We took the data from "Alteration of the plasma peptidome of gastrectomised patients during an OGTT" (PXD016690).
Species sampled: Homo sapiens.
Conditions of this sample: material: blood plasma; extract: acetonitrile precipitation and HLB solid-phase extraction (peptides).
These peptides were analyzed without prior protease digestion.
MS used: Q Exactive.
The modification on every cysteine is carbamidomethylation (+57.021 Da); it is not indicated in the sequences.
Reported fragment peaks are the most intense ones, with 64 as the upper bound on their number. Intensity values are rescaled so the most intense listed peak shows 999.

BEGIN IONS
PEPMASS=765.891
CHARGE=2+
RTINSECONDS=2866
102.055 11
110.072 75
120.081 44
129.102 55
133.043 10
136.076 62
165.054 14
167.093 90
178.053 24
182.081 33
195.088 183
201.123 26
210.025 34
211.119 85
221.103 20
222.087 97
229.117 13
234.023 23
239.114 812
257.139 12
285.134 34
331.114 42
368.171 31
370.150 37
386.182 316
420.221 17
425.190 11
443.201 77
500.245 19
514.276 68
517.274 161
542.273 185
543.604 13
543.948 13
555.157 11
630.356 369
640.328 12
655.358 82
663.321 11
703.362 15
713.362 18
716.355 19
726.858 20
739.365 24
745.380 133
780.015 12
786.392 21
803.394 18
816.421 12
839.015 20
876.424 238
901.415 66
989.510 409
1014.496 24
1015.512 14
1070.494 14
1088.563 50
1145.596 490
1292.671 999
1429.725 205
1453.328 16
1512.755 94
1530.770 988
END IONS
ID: THFGVLMDLPRSAS
Posterior probability: 99%
Competing matches: none
Modifications: none
Formula: C67H107N19O20S
Calculated mass: 1529.7660 Da
Explained intensity: 85%
Protein: Adhesion G-protein coupled receptor G6 (ADGRG6, Q86SQ4)
Position in protein: 841-854
Organism: Homo sapiens
Identified fragments:
m/z 1292.671: y(12)
m/z 1530.770: prec
m/z 239.114: b(2)
m/z 1145.596: y(11)
m/z 989.510: y(9)
m/z 630.356: y(6)
m/z 386.182: b(3)
m/z 876.424: y(8)
m/z 1429.725: y(13)
m/z 542.273: b(5)
m/z 517.274: y(5)
m/z 745.380: y(7)
m/z 211.119: a(2)
m/z 655.358: b(6)
m/z 443.201: b(4)
m/z 110.072: imm. H
m/z 514.276: a(5)
m/z 901.415: b(8)
m/z 1088.563: y(10)
m/z 120.081: imm. F
m/z 285.134: int. HF
m/z 368.171: b(3)-H2O
m/z 201.123: int. DL-CO
m/z 1014.496: b(9)
m/z 786.392: b(7)
m/z 221.103: b(2)-H2O
m/z 500.245: y(5)-NH3
m/z 713.362: b(13)++
m/z 420.221: y(4)
m/z 229.117: int. DL
m/z 257.139: int. HF-CO
m/z 425.190: b(4)-H2O